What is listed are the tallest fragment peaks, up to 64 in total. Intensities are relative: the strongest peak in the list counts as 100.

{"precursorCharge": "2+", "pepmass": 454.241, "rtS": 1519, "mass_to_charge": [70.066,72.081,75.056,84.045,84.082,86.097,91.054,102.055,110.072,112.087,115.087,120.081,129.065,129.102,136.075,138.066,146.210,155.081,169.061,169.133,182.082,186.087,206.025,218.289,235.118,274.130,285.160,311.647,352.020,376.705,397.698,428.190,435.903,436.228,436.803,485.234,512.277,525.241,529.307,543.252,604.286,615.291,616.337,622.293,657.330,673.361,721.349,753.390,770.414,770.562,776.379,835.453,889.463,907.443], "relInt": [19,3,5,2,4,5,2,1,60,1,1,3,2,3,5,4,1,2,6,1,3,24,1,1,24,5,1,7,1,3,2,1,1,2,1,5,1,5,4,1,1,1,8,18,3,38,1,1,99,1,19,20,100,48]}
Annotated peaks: immonium P = 70.066, immonium L/I = 86.097, immonium H = 110.072, immonium R-NH3 = 112.087, int. PG = 155.081, b2 = 235.118, b3-H2O = 274.130, y8-H2O(2+) = 376.705, y5-NH3 = 512.277, y5 = 529.307, y6 = 616.337, y7 = 673.361, y8-NH3 = 753.390, y8 = 770.414, b8 = 776.379
Rank 1: HPGSPRGSL, probability 99%
PTMs: none | Chemical formula: C38H62N14O12 | Theoretical neutral mass: 906.4672 Da | Explained intensity: 50% | Backbone bonds with an ion: 5 of 8 | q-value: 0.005 | From protein: Proline-rich transmembrane protein 2 (PRRT2, Q7Z6L0) | Residues: 235-243 | Organism: Homo sapiens | Observed mass: 906.467 Da

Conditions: The biological source of the sample is Homo sapiens. The sample: extract: MHC class I immunoprecipitated peptides. The analysis was done without digesting the sample with a protease. Mass spectrometer used: orbitrap.